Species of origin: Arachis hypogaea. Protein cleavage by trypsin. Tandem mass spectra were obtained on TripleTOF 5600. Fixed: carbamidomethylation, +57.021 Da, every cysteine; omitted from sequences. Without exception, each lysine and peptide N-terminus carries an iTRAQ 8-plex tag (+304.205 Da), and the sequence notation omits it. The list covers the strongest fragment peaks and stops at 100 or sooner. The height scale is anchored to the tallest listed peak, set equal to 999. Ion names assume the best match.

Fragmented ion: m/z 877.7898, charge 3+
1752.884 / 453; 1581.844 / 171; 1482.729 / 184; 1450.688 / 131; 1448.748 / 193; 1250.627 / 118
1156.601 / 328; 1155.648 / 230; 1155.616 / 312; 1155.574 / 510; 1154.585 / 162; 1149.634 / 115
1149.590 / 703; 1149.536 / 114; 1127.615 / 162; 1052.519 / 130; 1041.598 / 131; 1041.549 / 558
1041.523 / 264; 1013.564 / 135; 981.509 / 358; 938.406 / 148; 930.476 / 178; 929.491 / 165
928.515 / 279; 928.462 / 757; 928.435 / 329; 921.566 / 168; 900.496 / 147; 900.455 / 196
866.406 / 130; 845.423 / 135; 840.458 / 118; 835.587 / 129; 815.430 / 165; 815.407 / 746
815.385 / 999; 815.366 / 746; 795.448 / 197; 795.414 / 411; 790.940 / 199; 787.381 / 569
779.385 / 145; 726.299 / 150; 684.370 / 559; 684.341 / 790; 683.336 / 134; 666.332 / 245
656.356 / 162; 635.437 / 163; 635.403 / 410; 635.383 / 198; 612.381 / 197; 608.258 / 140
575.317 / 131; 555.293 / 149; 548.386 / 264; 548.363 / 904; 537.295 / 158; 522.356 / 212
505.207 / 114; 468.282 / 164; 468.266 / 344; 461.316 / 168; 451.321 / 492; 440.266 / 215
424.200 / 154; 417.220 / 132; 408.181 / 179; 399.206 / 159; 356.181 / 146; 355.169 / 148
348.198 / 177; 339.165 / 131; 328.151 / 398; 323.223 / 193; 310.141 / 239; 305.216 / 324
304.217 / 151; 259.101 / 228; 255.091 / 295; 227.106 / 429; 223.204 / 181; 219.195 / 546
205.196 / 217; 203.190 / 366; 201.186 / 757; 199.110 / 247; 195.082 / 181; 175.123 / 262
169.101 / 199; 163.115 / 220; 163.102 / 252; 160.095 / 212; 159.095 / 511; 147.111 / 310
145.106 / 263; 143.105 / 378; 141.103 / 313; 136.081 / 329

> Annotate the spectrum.
451.321,y(1)
468.282,b(1)
537.295,b(2)-H2O
548.363,y(2)
555.293,b(2)
635.403,y(3)
656.356,a(3)
666.332,b(3)-H2O
684.341,b(3)
787.381,y(11)-NH3++
795.448,y(4)
815.385,b(4)
900.455,y(13)-NH3++
928.462,b(5)
981.509,y(5)
1041.549,b(6)
1149.590,y(7)
1155.616,b(7)
1250.627,y(8)
1482.729,b(10)

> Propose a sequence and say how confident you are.
YSEMIINPETPAWCSPK, near certain

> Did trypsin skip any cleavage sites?
Missed sites: 0.

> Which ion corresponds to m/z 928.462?
At m/z 928.462: b(5), corresponding to the first 5 residues (YSEMI), charge 1+.

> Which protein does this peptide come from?
DUF7705 domain-containing protein (Ahy_B06g080789, A0A444YJ11), residues 349 to 365 (shared; other genes: 1).

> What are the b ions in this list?
b1, b2, b3, b4, b5, b6, b7 and b10.